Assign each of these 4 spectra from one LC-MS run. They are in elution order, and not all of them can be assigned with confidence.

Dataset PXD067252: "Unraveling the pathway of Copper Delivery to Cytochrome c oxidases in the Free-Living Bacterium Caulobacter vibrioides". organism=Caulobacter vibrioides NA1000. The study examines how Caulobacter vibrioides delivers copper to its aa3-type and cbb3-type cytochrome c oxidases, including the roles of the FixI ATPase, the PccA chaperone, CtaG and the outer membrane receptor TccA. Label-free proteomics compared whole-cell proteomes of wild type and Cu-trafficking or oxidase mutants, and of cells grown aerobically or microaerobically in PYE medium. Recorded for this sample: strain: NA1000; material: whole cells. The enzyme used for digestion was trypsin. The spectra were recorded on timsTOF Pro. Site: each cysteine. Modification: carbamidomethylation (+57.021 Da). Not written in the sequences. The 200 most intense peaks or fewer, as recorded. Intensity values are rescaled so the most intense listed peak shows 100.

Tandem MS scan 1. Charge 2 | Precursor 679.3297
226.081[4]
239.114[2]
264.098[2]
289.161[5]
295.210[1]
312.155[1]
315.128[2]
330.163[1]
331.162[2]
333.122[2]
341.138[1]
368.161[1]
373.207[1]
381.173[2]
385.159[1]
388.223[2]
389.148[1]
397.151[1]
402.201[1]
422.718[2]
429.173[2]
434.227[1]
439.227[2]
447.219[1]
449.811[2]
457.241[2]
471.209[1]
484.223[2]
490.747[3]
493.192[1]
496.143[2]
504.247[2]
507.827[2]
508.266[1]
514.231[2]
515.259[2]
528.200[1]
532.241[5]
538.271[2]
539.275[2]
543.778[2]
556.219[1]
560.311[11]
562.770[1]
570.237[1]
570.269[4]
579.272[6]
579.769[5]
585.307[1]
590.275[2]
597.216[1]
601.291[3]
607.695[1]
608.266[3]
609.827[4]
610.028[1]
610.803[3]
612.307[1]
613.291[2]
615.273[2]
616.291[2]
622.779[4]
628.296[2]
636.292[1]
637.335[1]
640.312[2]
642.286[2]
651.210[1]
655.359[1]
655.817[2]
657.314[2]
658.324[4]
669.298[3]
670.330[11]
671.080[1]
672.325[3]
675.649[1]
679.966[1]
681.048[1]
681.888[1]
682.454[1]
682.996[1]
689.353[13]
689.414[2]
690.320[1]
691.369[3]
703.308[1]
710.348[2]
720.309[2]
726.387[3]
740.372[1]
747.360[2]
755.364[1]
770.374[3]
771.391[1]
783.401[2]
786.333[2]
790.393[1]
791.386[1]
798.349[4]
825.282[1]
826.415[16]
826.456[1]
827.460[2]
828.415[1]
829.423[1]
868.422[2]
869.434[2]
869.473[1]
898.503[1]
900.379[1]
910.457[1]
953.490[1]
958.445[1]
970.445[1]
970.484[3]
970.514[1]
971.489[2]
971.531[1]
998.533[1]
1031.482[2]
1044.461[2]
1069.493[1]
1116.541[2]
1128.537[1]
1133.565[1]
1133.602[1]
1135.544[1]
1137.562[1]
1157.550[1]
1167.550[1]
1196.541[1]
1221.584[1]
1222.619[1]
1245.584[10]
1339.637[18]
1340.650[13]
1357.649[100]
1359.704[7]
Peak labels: y3 +GGR 289.161; y4 +V 388.223; y6 +TA 560.311; y7 +E 689.353; y8 +H 826.415; y11 +EAM 1157.550; y11^2 579.272; y12^2 +S 622.779; b3 +LSE 330.163; b5 +AM 532.241; b6 +H 669.298; b7 +E 798.349; b10 +TAV 1069.493; y7-17 672.325; y11-18^2 570.269; b3-18 312.155; b5-18 514.231; a5 504.247; parent-18^2 670.330; parent 1357.649; y11^2+i 579.769
Candidates, best first:
1. LSEAMHETAVGGR - 0.99
Monoisotopic mass: 1356.6456 Da | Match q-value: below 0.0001 | Observed mass: 1356.645 Da

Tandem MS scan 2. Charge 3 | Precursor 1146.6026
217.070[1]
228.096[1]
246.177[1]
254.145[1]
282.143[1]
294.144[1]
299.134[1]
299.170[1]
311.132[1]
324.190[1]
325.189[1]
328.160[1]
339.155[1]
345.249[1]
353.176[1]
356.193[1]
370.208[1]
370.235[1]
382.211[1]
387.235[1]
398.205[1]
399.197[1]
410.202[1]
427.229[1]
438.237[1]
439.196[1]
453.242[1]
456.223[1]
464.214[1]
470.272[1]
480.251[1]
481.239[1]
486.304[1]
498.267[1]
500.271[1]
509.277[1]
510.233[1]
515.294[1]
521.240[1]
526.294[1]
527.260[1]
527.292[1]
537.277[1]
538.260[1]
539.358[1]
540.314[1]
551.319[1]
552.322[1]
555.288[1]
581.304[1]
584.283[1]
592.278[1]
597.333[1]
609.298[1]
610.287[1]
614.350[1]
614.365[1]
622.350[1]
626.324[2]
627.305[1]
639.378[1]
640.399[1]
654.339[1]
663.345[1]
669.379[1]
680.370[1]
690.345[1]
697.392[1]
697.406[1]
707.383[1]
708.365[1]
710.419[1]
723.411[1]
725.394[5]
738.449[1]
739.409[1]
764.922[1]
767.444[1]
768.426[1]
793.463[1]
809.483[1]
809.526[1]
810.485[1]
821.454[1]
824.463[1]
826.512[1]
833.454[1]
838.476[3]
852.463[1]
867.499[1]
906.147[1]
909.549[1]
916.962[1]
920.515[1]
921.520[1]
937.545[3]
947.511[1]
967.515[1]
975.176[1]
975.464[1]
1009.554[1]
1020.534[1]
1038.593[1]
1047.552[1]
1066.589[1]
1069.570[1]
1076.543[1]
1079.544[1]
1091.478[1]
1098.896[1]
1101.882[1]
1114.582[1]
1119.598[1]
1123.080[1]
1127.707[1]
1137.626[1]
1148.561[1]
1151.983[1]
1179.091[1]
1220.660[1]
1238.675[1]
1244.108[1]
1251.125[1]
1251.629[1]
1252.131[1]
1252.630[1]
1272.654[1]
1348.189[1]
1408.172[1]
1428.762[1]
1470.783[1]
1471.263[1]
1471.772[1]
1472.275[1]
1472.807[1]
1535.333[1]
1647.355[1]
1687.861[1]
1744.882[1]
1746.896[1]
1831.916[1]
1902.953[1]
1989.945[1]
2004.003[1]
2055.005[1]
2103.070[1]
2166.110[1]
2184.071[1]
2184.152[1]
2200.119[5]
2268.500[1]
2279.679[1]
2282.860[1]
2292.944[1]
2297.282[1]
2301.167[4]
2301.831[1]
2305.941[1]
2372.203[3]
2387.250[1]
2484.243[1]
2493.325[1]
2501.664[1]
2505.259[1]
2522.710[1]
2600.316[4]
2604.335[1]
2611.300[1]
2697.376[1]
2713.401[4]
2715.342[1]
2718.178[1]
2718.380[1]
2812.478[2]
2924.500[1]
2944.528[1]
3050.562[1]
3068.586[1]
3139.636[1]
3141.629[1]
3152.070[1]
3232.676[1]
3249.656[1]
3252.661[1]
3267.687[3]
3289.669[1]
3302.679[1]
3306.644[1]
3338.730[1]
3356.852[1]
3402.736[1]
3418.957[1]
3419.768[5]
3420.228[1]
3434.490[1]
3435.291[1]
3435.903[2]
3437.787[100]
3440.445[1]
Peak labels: y3 +VVK 345.249; y7 833.454; y9 +EN 1076.543; y11 +PV 1272.654; y12 +R 1428.762; y14 +CV 1687.861; y15 +G 1744.882; y16 +S 1831.916; y17 +A 1902.953; y18 +T 2004.003; y19 +V 2103.070; y20 +P 2200.119; y21 +T 2301.167; y22 +A 2372.203; y23^2 +E 1251.125; y24 +V 2600.316; y25 +I 2713.401; y26 +V 2812.478; y28 +QQ 3068.586; y29 +A 3139.636; y30 +Q 3267.687; y31 +A 3338.730; b3 +VAQ 299.170; b4 +A 370.208; b5 +Q 498.267; b6 +Q 626.324; b7 +V 725.394; b8 +I 838.476; b9 +V 937.545; b10 +E 1066.589; b11 +A 1137.626; b12 +T 1238.675; y25-18^2 1348.189; y28-18 3050.562; y30-18 3249.656; b3-17 282.143; b5-18 480.251; b5-17 481.239; b6-17 609.298; b7-18 707.383; b7-17 708.365; b8-17 821.454; b9-17 920.515; b12-18 1220.660; a5 470.272; a8 810.485; a9 909.549; a10 1038.593; parent 3437.787; int. QAQ 328.160; int. QQV 356.193; int. AQAQ 399.197; int. AQQV 427.229; int. QAQQ 456.223; b9-17+i 921.520; y23^2+i 1251.629; y23^2+2i 1252.131; y23^2+3i 1252.630
Candidates, best first:
1. VAQAQQVIVEATPVTASGCVRPVENTNCLVVK - 0.90
Monoisotopic mass: 3436.7807 Da | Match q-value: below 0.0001 | Observed mass: 3436.786 Da

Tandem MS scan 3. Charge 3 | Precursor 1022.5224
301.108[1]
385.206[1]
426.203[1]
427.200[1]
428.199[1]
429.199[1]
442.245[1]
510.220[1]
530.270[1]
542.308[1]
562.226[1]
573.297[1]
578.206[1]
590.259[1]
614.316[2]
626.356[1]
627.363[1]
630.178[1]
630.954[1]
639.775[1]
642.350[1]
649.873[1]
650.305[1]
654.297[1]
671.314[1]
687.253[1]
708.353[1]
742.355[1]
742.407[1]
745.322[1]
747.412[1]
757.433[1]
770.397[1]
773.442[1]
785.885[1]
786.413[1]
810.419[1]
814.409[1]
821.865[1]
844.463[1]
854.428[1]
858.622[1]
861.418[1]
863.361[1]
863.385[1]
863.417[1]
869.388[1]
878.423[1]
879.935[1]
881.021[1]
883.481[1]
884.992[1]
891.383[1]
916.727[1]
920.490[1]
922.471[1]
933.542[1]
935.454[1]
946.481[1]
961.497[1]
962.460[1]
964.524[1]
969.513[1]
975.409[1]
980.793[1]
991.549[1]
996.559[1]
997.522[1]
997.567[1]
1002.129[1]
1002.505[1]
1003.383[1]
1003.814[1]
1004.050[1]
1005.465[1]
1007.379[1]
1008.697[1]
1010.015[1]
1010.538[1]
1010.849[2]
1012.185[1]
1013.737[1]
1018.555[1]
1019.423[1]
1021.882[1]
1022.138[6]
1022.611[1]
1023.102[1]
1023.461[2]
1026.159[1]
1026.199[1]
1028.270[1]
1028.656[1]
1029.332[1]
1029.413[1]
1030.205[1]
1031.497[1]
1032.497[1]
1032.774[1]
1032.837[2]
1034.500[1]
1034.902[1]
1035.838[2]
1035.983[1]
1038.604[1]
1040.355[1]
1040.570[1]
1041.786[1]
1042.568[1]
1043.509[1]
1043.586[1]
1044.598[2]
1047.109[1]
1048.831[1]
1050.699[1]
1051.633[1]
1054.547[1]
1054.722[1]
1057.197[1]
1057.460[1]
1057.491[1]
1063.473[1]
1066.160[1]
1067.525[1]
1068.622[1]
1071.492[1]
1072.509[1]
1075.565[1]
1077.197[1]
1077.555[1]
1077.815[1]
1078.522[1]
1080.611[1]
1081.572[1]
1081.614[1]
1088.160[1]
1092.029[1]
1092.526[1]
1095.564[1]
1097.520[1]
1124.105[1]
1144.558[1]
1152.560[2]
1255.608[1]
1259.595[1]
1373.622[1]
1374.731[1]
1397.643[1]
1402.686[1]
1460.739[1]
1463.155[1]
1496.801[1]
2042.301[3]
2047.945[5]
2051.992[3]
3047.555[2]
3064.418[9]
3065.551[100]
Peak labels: y4 442.245; y6 +AI 626.356; y7 +F 773.442; y8 +A 844.463; y12 1144.558; y13 +D 1259.595; y14 +N 1373.622; y19^2 935.454; y22^2 +LSI 1092.029; y25^2 +DVI 1255.608; b8 770.397; b9 +I 883.481; b10 +L 996.559; b11^2 +S 542.308; b15 1496.801; b19^2 961.497; b21^2 +EG 1054.547; y11-18 997.522; y21-18 2051.992; y29-17^2 1460.739; b7-17 654.297; a8 742.407; parent 3065.551; b10+i 997.567; y22^2+i 1092.526
Candidates, best first:
1. AGLKEGDVILSIDGQPVNDEGGGAFAIGTHK - 0.60
Observed mass: 3064.545 Da

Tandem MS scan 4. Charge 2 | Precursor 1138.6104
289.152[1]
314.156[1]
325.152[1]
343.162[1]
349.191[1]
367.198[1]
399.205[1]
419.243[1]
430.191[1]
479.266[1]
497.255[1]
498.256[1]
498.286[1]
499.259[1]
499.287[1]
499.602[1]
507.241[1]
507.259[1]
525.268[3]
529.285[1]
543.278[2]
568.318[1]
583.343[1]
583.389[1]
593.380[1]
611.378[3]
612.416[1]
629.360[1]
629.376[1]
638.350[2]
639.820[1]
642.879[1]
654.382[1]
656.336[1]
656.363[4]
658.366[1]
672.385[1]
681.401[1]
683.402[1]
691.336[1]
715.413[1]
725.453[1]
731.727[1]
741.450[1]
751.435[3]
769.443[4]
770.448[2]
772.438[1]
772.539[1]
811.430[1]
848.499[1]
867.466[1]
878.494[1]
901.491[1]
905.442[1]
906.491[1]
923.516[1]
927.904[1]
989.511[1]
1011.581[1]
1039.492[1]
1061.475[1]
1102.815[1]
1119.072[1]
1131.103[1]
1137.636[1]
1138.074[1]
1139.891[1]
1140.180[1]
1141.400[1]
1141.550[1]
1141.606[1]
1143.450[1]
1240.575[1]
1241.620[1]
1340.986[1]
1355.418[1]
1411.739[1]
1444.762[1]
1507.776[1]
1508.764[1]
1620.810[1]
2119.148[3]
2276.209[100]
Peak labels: y3 +PFR 419.243; y14 1507.776; y16^2 +IL 867.466; b4 343.162; b5 +S 430.191; b6 +L 543.278; b7 +I 656.363; b8 +L 769.443; b10 +PG 923.516; b4-18 325.152; b6-18 525.268; b7-18 638.350; b8-18 751.435; b9-18 848.499; a8 741.450; parent 2276.209; b8+i 770.448
Candidates, best first:
1. SAPSSLILPGLMTPSGGYKPFR - 0.60
Observed mass: 2275.206 Da